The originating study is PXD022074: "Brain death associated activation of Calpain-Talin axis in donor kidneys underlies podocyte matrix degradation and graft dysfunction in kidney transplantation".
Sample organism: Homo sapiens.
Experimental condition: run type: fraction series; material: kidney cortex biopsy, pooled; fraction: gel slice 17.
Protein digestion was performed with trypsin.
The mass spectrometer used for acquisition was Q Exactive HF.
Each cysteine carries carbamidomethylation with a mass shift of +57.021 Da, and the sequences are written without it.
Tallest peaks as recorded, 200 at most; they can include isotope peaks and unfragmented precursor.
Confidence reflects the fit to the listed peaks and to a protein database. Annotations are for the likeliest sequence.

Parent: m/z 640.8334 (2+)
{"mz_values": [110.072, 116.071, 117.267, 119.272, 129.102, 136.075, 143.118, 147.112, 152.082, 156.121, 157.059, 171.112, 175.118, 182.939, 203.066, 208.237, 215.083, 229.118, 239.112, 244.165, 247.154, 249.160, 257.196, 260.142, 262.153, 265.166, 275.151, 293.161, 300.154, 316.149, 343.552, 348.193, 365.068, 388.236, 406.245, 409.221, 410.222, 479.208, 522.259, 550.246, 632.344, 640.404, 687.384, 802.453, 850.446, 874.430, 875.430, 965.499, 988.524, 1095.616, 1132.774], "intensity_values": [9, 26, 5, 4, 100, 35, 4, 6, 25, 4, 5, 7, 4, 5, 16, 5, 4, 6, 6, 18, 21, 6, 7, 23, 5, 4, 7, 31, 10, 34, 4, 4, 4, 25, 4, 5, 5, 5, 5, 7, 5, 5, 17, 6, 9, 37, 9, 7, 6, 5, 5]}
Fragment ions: 116.071 -> y1, 244.165 -> y2, 632.344 -> y5, 802.453 -> y7, 965.499 -> y8, 203.066 -> b2, 316.149 -> b3, 479.208 -> b4, 550.246 -> b5, 522.259 -> a5, 300.154 -> internal AVE, 348.193 -> internal LYA, 388.236 -> internal MKK, 136.075 -> imm(Y)
Call: SDLYAVEMKKP (0.99)
Chemical formula: C57H93N13O18S
Monoisotopic mass: 1279.6482 Da
Share of listed intensity explained: 33%
Bond coverage: 7 of 10
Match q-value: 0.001
Source protein: Omega-amidase NIT2 (NIT2, Q9NQR4)
Residues: 266-276
Organism: Homo sapiens
Order not shown by the fragments: S1-D2, E7-K9